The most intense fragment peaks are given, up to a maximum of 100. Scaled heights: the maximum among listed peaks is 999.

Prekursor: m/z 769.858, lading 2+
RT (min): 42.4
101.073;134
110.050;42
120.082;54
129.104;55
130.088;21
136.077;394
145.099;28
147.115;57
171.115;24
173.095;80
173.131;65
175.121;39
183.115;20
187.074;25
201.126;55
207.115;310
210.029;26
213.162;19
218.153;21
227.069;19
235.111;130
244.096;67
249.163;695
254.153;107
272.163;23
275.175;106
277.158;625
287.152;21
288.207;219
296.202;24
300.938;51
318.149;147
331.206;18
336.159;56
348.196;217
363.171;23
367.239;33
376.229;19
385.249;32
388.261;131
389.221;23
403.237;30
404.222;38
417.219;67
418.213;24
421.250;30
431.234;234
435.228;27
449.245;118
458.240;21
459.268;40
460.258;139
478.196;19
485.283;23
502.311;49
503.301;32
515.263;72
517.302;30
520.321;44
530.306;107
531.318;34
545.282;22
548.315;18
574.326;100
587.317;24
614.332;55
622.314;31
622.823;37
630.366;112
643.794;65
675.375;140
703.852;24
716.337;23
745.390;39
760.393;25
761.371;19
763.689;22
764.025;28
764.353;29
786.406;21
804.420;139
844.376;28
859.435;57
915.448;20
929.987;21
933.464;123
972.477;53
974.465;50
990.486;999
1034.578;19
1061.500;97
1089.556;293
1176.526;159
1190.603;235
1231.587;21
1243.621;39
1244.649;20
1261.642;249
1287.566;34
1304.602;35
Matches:
1. SFQDSDNDGIGDLR, 90%
PTMs: none | Formula: C62H95N19O27 | Calculated mass: 1537.6645 Da | Share of listed intensity explained: 19% | Cleavages seen: 11 of 13 | Observed mass: 1537.701 Da | Stretches of unproven order: S1-F2, G9-I10
Assignments:
m/z 101.073: imm Q
m/z 120.082: imm F
m/z 175.121: y1
m/z 207.115: a2
m/z 235.111: b2
m/z 288.207: y2
m/z 363.171: b3
m/z 403.237: y3
m/z 460.258: y4
m/z 478.196: b4
m/z 630.366: y6
m/z 643.794: y12-H2O++
m/z 745.390: y7
m/z 859.435: y8
m/z 974.465: y9
m/z 1061.500: y10
m/z 1176.526: y11
m/z 1287.566: y12-NH3

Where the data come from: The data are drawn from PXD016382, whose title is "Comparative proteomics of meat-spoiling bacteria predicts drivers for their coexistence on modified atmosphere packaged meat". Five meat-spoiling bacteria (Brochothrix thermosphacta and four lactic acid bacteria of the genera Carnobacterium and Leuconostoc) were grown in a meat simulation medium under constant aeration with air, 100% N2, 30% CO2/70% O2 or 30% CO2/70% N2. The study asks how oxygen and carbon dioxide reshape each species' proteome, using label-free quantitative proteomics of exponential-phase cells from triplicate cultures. Recorded for this sample: material: bacterial cells; medium: meat simulation medium; time: exponential growth phase. Digested with trypsin. Fragmentation by HCD; spectra measured on Q Exactive HF-X.